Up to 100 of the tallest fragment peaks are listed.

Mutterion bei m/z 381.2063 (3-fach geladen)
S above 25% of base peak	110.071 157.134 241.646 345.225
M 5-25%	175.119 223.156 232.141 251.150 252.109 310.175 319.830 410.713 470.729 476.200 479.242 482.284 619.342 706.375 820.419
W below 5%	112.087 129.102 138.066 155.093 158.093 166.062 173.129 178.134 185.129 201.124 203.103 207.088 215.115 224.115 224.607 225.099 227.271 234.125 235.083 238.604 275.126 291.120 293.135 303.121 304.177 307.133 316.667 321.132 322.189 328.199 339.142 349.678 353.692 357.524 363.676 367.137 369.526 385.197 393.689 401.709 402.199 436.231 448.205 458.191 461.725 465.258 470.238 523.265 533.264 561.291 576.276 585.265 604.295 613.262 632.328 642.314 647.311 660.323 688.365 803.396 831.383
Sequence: ALHNSHHIGR
Estimated confidence: 99%
Modified residues: none
Chemical formula: C48H76N20O13
Calculated monoisotopic mass: 1140.5901 Da
Backbone bonds with an ion: 9 of 9
Cleavage: one end was not made by the enzyme
Order not fixed by the main ion series: none
Peaks accounted for: 175.119 (y1), 232.141 (y2), 345.225 (y3), 482.284 (y4), 241.646 (y4 2+), 619.342 (y5), 310.175 (y5 2+), 706.375 (y6), 353.692 (y6 2+), 820.419 (y7), 410.713 (y7 2+), 479.242 (y8 2+), 319.830 (y8 3+), 357.524 (y9 3+), 185.129 (b2), 322.189 (b3), 436.231 (b4), 523.265 (b5), 660.323 (b6), 158.093 (y1-NH3), 215.115 (y2-NH3), 328.199 (y3-NH3), 465.258 (y4-NH3), 688.365 (y6-H2O), 803.396 (y7-NH3), 401.709 (y7-H2O 2+), 402.199 (y7-NH3 2+), 470.238 (y8-H2O 2+), 470.729 (y8-NH3 2+), 304.177 (b3-H2O), 642.314 (b6-H2O), 157.134 (a2), 632.328 (a6), 207.088 (SH-H2O internal), 223.156 (LH-CO internal), 224.115 (HN-CO internal), 225.099 (SH internal), 251.150 (LH internal), 252.109 (HN internal), 275.126 (HH internal), 321.132 (HNS-H2O internal), 339.142 (HNS internal), 476.200 (HNSH internal), 110.071 (immonium H), 112.087 (immonium R-NH3)

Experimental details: Protease used: trypsin. Fragmented by HCD.